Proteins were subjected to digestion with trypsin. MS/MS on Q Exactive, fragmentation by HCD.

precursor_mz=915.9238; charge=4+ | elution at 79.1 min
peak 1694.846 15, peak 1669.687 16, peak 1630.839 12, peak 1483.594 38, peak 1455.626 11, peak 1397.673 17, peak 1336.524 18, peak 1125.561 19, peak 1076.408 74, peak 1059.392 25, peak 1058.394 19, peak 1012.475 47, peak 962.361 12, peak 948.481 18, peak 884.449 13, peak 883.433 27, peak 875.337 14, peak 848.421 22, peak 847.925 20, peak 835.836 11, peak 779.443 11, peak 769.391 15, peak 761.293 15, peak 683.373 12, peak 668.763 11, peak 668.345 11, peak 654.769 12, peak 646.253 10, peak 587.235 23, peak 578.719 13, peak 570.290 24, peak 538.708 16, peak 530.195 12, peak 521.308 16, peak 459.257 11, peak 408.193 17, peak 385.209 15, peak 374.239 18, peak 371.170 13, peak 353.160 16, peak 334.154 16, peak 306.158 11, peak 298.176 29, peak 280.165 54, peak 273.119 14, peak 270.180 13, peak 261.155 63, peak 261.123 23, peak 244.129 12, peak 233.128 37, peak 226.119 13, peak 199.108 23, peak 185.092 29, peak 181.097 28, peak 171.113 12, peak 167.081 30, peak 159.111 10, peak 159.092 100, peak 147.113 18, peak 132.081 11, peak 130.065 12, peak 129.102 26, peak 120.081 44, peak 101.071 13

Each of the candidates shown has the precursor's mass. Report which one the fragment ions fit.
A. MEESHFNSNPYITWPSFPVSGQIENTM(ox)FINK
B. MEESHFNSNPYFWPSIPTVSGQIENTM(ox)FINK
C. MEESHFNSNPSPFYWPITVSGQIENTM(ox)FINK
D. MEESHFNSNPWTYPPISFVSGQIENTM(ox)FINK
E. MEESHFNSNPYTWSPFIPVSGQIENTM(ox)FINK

Best fit: B

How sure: 0.99
Ion assignments:
101.071 imm(Q)
120.081 imm(F)
129.102 y1-H2O
147.113 y1
159.092 imm(W)
167.081 int PS-H2O
171.113 int PT-CO
181.097 int PT-H2O
185.092 int PS
199.108 int PT
233.128 int PY-CO
244.129 y2-NH3
261.123 int PY
261.155 y2
273.119 int SGQ
280.165 int PSI-H2O
298.176 int PSI
306.158 int FW-CO
334.154 int FW
353.160 int WPS-H2O
371.170 int WPS
374.239 y3
385.209 int PTVS
408.193 int PYF
521.308 y4
530.195 b9-NH3(2+)
538.708 b9(2+)
570.290 int PTVSGQ
578.719 b10-NH3(2+)
587.235 b10(2+)
668.345 y5
668.763 b11(2+)
761.293 b6
769.391 y6
847.925 y15(2+)
848.421 y15(2+) 13C
875.337 b7
883.433 y7
948.481 y8-CH4SO
962.361 b8
1012.475 y8
1058.394 b9-H2O
1059.392 b9-NH3
1076.408 b9
1125.561 y9
1336.524 b11
1397.673 y12
1483.594 b12
1630.839 y15-CH4SO
1669.687 b13
1694.846 y15